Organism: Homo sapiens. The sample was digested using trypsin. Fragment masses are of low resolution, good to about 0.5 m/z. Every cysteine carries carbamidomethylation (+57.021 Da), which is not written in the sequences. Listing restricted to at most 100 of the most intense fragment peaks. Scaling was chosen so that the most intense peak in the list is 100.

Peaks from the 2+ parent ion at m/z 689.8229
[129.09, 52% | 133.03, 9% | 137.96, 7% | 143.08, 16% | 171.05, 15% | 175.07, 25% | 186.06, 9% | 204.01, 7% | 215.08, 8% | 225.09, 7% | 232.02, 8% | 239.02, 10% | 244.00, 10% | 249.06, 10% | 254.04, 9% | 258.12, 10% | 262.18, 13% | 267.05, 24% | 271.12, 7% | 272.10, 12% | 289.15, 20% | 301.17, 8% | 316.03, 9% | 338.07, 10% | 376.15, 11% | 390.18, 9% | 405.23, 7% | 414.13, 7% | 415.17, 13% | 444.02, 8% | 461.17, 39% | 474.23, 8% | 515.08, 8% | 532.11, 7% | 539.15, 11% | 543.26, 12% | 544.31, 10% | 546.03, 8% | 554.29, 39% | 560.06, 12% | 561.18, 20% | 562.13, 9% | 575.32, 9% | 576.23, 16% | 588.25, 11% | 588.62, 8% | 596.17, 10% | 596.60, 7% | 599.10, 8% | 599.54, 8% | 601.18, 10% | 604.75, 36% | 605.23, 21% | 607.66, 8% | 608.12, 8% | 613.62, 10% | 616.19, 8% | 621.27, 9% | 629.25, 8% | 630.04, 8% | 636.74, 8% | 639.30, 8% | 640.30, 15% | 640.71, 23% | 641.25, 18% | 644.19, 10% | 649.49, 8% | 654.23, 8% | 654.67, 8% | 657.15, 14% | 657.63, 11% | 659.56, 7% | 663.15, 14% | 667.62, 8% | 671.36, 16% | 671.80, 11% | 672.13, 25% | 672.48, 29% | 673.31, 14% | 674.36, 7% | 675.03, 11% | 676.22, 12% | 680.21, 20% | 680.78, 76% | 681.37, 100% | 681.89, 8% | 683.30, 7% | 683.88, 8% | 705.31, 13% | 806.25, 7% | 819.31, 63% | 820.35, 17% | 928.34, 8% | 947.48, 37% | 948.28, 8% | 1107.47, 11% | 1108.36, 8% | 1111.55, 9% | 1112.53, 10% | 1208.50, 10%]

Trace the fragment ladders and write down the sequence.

The precursor sits at m/z 689.8229 with charge 2+, so the neutral mass is 1377.631 Da.

In the y series, reading runs from the C-terminus and begins at water plus a proton (19.018):
y1 175.07: +156.05 = R
y2 232.02: +56.95 = G
y4 461.17: +229.15 = a gap that could be D + N, or K/Q + T
y5 576.23: +115.06 = D
y6 705.31: +129.08 = E
y7 819.31: +114.00 = N
y8 947.48: +128.17 = K/Q
y9 1107.47: +159.99 = C(+57.02)
y10 1208.50: +101.03 = T
Intact peptide (MH+) less the final y ion: 170.14 = a gap that could be A + V, or G + L/I

Series: b; read from: N-terminus; start: a proton (1.007):
b2 171.05: +170.04 = a gap that could be A + V, or G + L/I
b3 272.10: +101.05 = T

Putting the steps together: [gap 170.04]TC(K/Q)NED[gap 229.15]GR. This is not a full sequence.

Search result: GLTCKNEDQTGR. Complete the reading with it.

GL accounts for the 170.04 gap (calc. 170.106).
QT accounts for the 229.15 gap (calc. 229.106).
Its calculated mass is 1377.631 Da, and the precursor gives 1377.631.

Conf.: 0.99
Assigned peaks:
a2: 143.08
b2: 171.05
y1: 175.07
y2-NH3: 215.08
y2: 232.02
b3-H2O: 254.04
b3: 272.10
b4-H2O: 414.13
y4: 461.17
y8++: 474.23
a5: 532.11
b5-NH3: 543.26
y9++: 554.29
y5: 576.23
y10++: 604.75
precursor-H2O++: 680.78
y6: 705.31
y7: 819.31
y7 13C: 820.35
y8: 947.48
y9: 1107.47
y9 13C: 1108.36
y10: 1208.50